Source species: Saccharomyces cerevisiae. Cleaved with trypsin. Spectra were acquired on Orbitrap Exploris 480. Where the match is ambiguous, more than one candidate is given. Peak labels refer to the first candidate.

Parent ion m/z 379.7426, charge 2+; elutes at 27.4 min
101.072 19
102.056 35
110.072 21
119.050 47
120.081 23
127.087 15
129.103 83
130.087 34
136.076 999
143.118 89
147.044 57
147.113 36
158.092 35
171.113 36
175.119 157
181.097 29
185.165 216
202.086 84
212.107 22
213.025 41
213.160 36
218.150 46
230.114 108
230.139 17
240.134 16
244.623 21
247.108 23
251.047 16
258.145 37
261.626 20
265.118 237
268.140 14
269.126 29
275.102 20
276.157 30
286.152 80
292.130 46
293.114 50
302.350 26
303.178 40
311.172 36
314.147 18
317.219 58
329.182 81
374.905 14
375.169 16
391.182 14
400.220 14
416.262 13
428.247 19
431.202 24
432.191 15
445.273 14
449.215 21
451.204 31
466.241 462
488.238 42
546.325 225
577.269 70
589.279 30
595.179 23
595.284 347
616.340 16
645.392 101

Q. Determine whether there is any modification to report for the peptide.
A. None to report.

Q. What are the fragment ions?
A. {"Imm-Q": 101.07, "y1-18": 129.10, "y1-17": 130.09, "y1": 147.11, "a2": 185.17, "b2": 213.16, "y2": 218.15, "y3": 317.22, "y4-17": 428.25, "y4": 445.27, "y5": 546.33, "y6": 645.39}

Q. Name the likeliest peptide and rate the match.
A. IVTQVAK
Assignment confidence: very strong, 99%
Other candidates: none close

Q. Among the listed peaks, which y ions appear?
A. y1, y2, y3, y4, y5 and y6.

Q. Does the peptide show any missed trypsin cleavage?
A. The peptide contains none.